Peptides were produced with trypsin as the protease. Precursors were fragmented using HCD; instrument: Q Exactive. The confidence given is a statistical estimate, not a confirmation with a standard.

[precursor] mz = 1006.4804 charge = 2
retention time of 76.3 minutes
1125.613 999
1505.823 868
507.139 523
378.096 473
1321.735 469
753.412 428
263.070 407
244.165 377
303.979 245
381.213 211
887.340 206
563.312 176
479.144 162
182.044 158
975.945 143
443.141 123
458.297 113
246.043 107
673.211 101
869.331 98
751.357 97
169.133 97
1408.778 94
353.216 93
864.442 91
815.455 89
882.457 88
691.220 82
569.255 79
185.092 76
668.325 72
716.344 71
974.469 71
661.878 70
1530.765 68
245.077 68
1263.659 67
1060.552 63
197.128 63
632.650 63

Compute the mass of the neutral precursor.
It comes to 2010.946 Da, via (m/z − 1.00728) × 2.

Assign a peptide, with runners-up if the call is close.
* DM[Oxidation]DEPSPVPNVEEVTLPK: 0.99

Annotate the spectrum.
169.133 PV-28 internal, 185.092 PS internal, 197.128 PV internal, 244.165 y2, 245.077 DE internal, 263.070 b2, 378.096 b3, 381.213 PSPV internal, 443.141 b4-64, 458.297 y4, 479.144 a4, 507.139 b4, 563.312 y10(2+), 569.255 PNVEE internal, 668.325 PNVEEV internal, 673.211 b6-18, 691.220 b6, 753.412 y14(2+), 815.455 y7, 869.331 b8-18, 887.340 b8, 1125.613 y10, 1321.735 y12, 1408.778 y13, 1505.823 y14

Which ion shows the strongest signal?
The ion at m/z 1125.613 is y10, corresponding to the last 10 residues (PNVEEVTLPK), charge 1+.

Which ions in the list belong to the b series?
b2, b3, b4, b6 and b8.

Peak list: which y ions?
y2, y4, y7, y10, y12, y13 and y14.

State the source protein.
SWI/SNF related, matrix associated, actin dependent regulator of chromatin subfamily c member 2 (SMARCC2, F1N4N6), residues 342 to 359.